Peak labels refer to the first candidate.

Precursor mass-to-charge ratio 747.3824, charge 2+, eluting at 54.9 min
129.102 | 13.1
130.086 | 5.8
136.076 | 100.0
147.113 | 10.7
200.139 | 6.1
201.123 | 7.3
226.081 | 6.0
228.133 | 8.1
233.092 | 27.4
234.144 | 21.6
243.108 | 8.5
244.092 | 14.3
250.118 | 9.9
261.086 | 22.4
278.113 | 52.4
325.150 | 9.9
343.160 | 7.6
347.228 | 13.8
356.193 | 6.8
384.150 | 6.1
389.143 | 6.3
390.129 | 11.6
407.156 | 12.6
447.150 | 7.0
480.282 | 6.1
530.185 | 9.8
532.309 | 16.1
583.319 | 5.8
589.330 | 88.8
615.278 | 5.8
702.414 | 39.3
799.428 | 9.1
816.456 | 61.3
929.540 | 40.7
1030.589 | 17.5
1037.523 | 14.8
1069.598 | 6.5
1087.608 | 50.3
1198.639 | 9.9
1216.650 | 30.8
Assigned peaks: 136.076 is imm(Y) | 589.330 is y6 | 816.456 is y8 | 278.113 is b2 | 1087.608 is y11 | 929.540 is y9 | 702.414 is y7 | 1216.650 is y12 | 261.086 is b2-NH3 | 234.144 is y2 | 1030.589 is y10 | 532.309 is y5 | 244.092 is internal NE | 347.228 is y3 | 129.102 is y1-H2O | 407.156 is b3 | 390.129 is b3-NH3 | 147.113 is y1 | 250.118 is a2 | 1198.639 is y12-H2O | 799.428 is y8-NH3 | 243.108 is internal GGQ | 228.133 is internal LN | 201.123 is internal LS | 447.150 is b4-NH3 | 356.193 is internal IGGQ | 1069.598 is y11-H2O | 389.143 is b3-H2O | 200.139 is internal LN-CO | 226.081 is internal NE-H2O | 130.086 is y1-NH3
First choice: YNEGTLNIGGQLSK - secure, 99%
Mods: none | Monoisotopic mass: 1492.7522 Da | Precursor error: -1.3 ppm | Backbone bonds with an ion: 11 of 13 | Protein match: Porin (PBR_0518, D8DYZ0) | Species: Segatella baroniae | Measured neutral mass: 1492.750 Da | Stretches of unproven order: Y1-N2, G10-Q11

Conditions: The sample under study is from Segatella baroniae B14. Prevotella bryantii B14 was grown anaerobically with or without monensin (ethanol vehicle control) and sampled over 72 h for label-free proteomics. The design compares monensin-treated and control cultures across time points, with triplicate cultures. The sample: strain: B14; material: cells; medium: M2-B. Proteolysis was carried out with trypsin. Measured on Q Exactive HF (HCD).